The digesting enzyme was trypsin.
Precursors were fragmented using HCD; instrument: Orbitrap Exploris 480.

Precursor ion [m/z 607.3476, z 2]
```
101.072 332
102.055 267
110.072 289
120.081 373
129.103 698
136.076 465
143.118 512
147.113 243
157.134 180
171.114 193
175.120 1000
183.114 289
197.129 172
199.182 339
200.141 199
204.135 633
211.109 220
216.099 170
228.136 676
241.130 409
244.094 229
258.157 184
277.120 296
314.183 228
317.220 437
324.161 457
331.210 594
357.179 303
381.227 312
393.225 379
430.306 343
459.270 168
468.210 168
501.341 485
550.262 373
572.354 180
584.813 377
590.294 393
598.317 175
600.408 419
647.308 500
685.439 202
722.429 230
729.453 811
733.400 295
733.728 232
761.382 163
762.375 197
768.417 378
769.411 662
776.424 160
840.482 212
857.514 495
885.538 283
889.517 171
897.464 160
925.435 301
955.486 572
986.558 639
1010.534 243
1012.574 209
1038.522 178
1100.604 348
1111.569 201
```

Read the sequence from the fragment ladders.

Precursor record: m/z 607.3476 | charge 2+ | neutral mass 1212.681 Da.

Here is the y series, read from the C-terminus and starting from water plus a proton (19.018):
y1 147.113: +128.095 = K
y2 204.135: +57.022 = G
y3 317.220: +113.085 = L/I
y4 430.306: +113.086 = L/I
y5 501.341: +71.035 = A
y6 600.408: +99.067 = V
y7 729.453: +129.045 = E
y8 857.514: +128.061 = Q
y9 986.558: +129.044 = E
y10 1100.604: +114.046 = N
Last y ion to MH+: 113.08 = L/I

From the N-terminus, the b series, with one proton (1.007) as its origin:
b2 228.136: +227.129 = possibly A + R, or L/I + N, or Q + V
b3 357.179: +129.043 = E
b ion 897.464: +540.285 = an unread stretch
Spacing between the final b ion and MH+ minus water: 298.21 = an unread stretch

The peptide matched here is LNEQEVALLGK; its mass is calculated as 1212.671 Da. Telling L from I takes more than these masses.

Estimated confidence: 99%
Fragment ions: y1 (147.113), y2 (204.135), y3 (317.220), y4 (430.306), y5 (501.341), y6 (600.408), y7 (729.453), y8 (857.514), y9 (986.558), y10 (1100.604), b2 (228.136), b3 (357.179), b8 (897.464), y1-H2O (129.103), y8-NH3 (840.482), b2-NH3 (211.109), b4-NH3 (468.210), a2 (200.141), immonium Q (101.072), immonium E (102.055)